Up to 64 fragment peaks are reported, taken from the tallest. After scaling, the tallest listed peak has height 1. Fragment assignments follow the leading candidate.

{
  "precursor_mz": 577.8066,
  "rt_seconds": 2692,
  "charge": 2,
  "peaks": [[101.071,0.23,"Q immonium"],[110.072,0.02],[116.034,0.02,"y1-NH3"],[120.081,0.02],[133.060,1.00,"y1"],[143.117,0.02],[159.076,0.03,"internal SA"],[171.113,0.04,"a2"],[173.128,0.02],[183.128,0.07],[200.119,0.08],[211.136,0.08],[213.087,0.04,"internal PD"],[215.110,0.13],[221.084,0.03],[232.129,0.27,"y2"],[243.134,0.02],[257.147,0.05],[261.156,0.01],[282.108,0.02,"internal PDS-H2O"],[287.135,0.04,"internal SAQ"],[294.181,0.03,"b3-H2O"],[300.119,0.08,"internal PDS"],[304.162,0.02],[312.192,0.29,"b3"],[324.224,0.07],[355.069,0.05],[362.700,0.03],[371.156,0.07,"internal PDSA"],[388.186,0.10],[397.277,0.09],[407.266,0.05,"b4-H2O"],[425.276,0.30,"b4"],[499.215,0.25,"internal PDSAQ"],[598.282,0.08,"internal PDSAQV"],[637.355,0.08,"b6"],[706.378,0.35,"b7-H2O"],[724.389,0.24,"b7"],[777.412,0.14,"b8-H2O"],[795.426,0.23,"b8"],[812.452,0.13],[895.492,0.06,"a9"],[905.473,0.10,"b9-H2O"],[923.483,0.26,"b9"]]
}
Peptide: TPLLPDSAQVN
Confidence: possible
Next best: TPILPDSAQVN (possible)
Leucine and isoleucine cannot be told apart here.

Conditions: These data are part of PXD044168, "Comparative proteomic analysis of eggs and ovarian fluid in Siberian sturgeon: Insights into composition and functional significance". Biological source: Acipenser baerii. The digest was prepared with trypsin. Instrument | Orbitrap Exploris 480.